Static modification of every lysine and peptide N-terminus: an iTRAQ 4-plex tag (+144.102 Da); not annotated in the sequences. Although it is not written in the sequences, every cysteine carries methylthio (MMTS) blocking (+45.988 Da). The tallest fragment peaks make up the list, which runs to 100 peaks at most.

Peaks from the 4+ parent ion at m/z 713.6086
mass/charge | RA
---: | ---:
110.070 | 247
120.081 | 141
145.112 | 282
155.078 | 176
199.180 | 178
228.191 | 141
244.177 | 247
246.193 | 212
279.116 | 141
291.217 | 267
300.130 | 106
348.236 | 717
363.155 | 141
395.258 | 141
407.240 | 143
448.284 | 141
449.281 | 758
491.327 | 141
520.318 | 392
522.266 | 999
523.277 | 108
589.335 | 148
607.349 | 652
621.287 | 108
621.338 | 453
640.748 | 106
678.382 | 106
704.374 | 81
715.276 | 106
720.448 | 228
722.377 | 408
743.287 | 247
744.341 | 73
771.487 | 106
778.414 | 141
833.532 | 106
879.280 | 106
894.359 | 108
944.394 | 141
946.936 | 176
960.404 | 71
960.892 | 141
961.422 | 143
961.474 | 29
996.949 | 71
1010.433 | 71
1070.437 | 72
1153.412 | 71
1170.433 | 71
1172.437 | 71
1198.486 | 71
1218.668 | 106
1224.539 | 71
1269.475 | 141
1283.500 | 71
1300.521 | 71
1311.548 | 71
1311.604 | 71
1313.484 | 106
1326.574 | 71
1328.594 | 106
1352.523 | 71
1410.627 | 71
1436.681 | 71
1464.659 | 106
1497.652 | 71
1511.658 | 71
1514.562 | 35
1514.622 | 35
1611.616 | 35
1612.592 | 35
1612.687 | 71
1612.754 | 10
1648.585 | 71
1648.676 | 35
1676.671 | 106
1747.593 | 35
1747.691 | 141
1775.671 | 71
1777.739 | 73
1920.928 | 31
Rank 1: VYDVTPFMDDHPGGDEVLLSATGK 0.99
Calculated monoisotopic mass: 2850.3989 Da; Share of listed intensity explained: 51%; Backbone bonds with an ion: 14 of 23; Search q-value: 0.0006; From protein: Cytochrome b5 heme-binding domain-containing protein (COLO4_14337, A0A1R3JT08); Residues: 30-53; Protein's organism: Corchorus olitorius; Observed mass: 2850.405 Da; Residues whose order the peaks leave open: P6-H11, P12-E16
Assignments: H immonium at 110.07, F immonium at 120.08, b1 at 244.18, internal FM at 279.12, y1 at 291.22, y2 at 348.24, b2 at 407.24, y3 at 449.28, y4 at 520.32, b3 at 522.27, y5-18 at 589.34, y5 at 607.35, b4 at 621.34, b5-18 at 704.37, y6 at 720.45, b5 at 722.38, y7 at 833.53, b16^2 at 960.40, b11 at 1464.66

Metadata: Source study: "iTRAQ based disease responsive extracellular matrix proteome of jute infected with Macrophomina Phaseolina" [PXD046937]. Organism(s): Corchorus olitorius. The study asks how the extracellular matrix (cell wall) proteome of jute seedlings changes over time after infection with the stem rot fungus Macrophomina phaseolina. An uninfected control and samples taken at 24, 48 and 96 hours post infection were labelled with iTRAQ 4-plex, pooled, split by SCX into eight fractions and analysed by LC-MS/MS, with four biological replicates described. Sample conditions: run type: fraction series; material: seedling extracellular matrix; extract: CaCl2-extracted cell wall proteins; itraq mix: uninfected control (114), Macrophomina phaseolina infected 24 h (115), 48 h (116), 96 h (117); fraction: SCX fraction 1. Proteolytic enzyme: trypsin. The instrument used was TripleTOF 6600.